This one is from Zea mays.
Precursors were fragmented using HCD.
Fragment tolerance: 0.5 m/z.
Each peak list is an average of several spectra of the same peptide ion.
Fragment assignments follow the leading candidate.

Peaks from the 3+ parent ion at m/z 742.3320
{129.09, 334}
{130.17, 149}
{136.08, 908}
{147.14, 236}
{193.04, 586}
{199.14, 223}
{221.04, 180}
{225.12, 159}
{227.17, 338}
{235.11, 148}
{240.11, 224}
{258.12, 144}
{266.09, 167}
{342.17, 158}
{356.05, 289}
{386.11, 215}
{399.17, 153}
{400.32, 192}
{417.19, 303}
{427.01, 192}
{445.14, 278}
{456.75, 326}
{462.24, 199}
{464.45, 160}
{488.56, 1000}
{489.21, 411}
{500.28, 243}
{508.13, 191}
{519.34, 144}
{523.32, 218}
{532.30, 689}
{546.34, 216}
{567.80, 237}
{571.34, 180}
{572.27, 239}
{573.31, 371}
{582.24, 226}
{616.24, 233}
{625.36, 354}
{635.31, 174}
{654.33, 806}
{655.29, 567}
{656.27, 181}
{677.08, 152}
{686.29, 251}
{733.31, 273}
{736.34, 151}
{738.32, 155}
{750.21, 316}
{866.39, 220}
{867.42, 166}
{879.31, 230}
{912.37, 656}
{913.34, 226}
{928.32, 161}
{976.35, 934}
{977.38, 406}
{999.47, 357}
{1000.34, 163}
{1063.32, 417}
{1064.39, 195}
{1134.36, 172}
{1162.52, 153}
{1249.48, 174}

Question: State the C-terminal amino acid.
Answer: Lysine, i.e. K.

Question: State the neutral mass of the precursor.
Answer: With 1.00728 as the proton mass, (m/z − 1.00728) × 3 = 2223.974 Da.

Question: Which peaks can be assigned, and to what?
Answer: y1-H2O = 129.09, immonium Y = 136.08, y1 = 147.14, a2 = 193.04, b2 = 221.04, y4-H2O = 399.17, b7(2+) = 400.32, y4 = 417.19, b4 = 445.14, y5 or y9(2+) = 488.56, y10-H2O(2+) = 523.32, y10(2+) = 532.30, b9(2+) = 546.34, y11(2+) = 567.80, b5 = 573.31, b10(2+) = 582.24, b11-H2O(2+) = 616.24, b11(2+) = 625.36, y6 = 635.31, y7-NH3 = 733.31, precursor-H2O(3+) = 736.34, b13(2+) = 738.32, y7 = 750.21, y8 = 879.31, b8 = 928.32, y9 = 976.35, y9 isotope = 977.38, y10 = 1063.32, y10 isotope = 1064.39, y11 = 1134.36, b10 = 1162.52, b11 = 1249.48

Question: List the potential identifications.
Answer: GYSHKPEEYASPEDM[Oxidation]ANGVK
Chance of being right: 0.99
Other possibilities: none

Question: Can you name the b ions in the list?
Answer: b2, b4, b5, b7, b8, b9, b10, b11 and b13.

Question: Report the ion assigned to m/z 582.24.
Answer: The peak at m/z 582.24 is assigned to b10(2+), which represents the first 10 residues (GYSHKPEEYA), charge 2+.

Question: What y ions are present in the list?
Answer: y1, y4, y6, y7, y8, y9, y10 and y11.